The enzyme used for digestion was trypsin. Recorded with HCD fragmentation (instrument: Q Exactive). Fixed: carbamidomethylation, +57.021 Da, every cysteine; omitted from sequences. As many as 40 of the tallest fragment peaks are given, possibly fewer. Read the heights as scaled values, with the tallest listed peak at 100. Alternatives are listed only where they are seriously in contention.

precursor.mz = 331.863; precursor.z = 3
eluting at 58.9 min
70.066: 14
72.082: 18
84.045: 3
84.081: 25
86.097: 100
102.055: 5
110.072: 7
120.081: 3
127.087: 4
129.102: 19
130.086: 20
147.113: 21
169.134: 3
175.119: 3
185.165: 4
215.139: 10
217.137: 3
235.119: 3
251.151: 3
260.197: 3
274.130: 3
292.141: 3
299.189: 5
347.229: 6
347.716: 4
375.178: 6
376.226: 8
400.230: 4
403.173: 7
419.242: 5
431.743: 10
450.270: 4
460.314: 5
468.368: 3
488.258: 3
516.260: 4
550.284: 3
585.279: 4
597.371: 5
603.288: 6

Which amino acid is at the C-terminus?
Lysine (K).

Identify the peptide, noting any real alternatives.
LEGPHLSLK (99%)

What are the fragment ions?
86.097  immonium L/I
84.081  immonium K-17
147.113  y1
130.086  y1-17
129.102  y1-18
70.066  immonium P
431.743  y8-18^2
215.139  a2
376.226  y7^2
110.072  immonium H
347.229  y3
460.314  y4
299.189  y5^2
597.371  y5
102.055  immonium E
347.716  y6^2
516.260  b5-18
235.119  internal PH
84.045  immonium E-18
292.141  internal GPH
260.197  y2
251.151  internal HL

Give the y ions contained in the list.
y1, y2, y3, y4, y5, y6 and y7.